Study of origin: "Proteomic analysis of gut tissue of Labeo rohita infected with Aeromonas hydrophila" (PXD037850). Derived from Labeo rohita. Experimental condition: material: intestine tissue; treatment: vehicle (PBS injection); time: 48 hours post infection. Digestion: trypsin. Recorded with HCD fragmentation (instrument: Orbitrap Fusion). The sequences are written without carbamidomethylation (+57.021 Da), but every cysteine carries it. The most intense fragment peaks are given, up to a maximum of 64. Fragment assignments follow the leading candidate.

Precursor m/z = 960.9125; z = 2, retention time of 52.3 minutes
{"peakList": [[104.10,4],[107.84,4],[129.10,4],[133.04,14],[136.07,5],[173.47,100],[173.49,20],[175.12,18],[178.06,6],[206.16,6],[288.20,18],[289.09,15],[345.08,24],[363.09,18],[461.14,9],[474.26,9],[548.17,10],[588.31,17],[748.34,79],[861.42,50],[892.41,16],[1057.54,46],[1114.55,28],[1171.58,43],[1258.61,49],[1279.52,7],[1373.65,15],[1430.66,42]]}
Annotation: 175.12 is y(1) +R, 288.20 is y(2) +L, 474.26 is y(4) +GE, 588.31 is y(5) +N, 748.34 is y(6) +C, 861.42 is y(7) +I, 1057.54 is y(9) +PV, 1114.55 is y(10) +G, 1171.58 is y(11) +G, 1258.61 is y(12) +S, 1373.65 is y(13) +D, 1430.66 is y(14) +G, 363.09 is b(3) +DSC, 548.17 is b(5) +QG, 345.08 is b(3)-H2O, 289.09 is CQ internal, 461.14 is CQGD internal, 133.04 is Imm-C(cam)
Proposed peptide: DSCQGDSGGPVICNGELR (prob. 99%)
Chemical formula: C74H121N25O31S2
Theoretical neutral mass: 1919.8102 Da
Share of listed intensity explained: 75%
Bonds covered: 13 of 17
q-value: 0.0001
Protein match: trypsin (ROHU_037367, A0A498LY31)
Position in protein: 2844-2861
Precursor neutral mass: 1919.810 Da
Order not shown by the fragments: D1-C3, P10-V11, G15-E16